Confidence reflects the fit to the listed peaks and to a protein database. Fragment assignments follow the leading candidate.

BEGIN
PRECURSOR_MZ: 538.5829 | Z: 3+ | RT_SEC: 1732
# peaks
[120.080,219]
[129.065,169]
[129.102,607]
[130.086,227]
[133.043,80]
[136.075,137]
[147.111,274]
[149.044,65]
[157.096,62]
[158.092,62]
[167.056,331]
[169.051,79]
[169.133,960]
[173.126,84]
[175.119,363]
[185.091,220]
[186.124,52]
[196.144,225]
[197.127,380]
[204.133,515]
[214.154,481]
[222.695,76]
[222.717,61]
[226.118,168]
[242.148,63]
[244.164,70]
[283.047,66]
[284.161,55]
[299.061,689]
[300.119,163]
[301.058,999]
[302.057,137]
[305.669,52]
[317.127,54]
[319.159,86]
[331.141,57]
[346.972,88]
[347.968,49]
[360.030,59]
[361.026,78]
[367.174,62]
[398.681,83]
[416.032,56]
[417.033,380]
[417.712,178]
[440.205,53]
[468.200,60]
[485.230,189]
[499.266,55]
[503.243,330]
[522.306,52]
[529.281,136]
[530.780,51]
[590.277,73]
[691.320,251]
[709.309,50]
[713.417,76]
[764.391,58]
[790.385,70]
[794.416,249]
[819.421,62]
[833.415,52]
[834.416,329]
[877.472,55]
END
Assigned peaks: 129.10 is y_1-H2O; 130.09 is y_1-NH3; 133.04 is imm(C(cam)); 147.11 is y_1; 169.13 is a_2; 186.12 is y_2-H2O; 197.13 is b_2; 204.13 is y_2; 300.12 is int PSD; 317.13 is int VC(+57.02)G; 319.16 is y_3; 331.14 is int C(+57.02)GL; 468.20 is int C(+57.02)GLH; 485.23 is y_5-H2O; 503.24 is y_5; 590.28 is y_6; 691.32 is y_7; 709.31 is y_13²⁺; 790.39 is y_8
ID: PVC(+57.02)GLHC(+57.02)VTSPSDGK, very strong, 99%
Modifications: carbamidomethylation on C3 and carbamidomethylation on C7 | Formula: C66H108N20O23S2 | Monoisotopic mass: 1612.7338 Da | Intensity explained: 38% | Bond coverage: 8 of 14 | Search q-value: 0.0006 | Organism: Mus musculus

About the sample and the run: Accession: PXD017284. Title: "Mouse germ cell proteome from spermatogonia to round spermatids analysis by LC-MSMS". The sample was obtained from Mus musculus. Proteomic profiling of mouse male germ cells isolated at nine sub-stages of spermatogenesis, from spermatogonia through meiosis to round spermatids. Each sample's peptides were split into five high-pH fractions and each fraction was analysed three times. Experimental condition: material: male germ cells; fraction: fraction 3. The digestion used trypsin. Instrument and fragmentation method: Q Exactive HF, HCD.